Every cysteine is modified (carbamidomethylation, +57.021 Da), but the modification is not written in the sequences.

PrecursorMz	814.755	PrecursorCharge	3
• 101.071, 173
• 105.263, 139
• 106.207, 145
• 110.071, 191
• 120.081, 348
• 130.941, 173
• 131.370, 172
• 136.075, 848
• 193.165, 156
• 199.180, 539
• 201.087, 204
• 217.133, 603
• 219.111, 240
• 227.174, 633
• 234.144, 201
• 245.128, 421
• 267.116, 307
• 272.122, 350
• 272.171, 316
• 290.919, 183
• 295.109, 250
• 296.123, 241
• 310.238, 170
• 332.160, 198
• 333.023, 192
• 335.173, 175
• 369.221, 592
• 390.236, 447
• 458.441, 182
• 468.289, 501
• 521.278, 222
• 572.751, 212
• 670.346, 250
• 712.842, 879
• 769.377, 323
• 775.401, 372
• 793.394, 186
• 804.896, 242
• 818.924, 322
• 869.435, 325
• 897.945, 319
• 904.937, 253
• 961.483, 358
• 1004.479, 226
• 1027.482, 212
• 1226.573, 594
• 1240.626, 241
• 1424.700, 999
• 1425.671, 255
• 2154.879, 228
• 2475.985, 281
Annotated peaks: H immonium at 110.071; F immonium at 120.081; Y immonium at 136.075; a2 at 199.180; int. AE at 201.087; b2 at 227.174; y2 at 234.144; int. YM-CO at 267.116; int. AEA at 272.122; int. YM at 295.109; b3 at 390.236; b4 at 521.278; y14²⁺ at 712.842; y15²⁺ at 769.377; y16²⁺ at 804.896; y17²⁺ at 869.435; y18²⁺ at 904.937; y19²⁺ at 961.483; y10 at 1004.479; y14 at 1424.700
Assignment: LLYMLAEALPVSHGAHFSGDVSK
Conf.: probable, 90%
Lower-ranked matches: nothing close
Mods: none
Calculated mass: 2441.2413 Da
Bond coverage: 10 of 22
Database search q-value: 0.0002
Species: Homo sapiens

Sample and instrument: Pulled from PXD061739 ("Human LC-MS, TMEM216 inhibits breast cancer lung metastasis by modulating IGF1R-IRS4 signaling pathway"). Taxon: Homo sapiens. Experimental condition: strain: 293FT; material: cells; genotype: Flag-TMEM216 expression; treatment: Flag pull-down, bait TMEM216; extract: anti-Flag affinity eluate, SDS-PAGE gel band. Proteins were cut into peptides with trypsin. Recorded with HCD fragmentation (instrument: Q Exactive).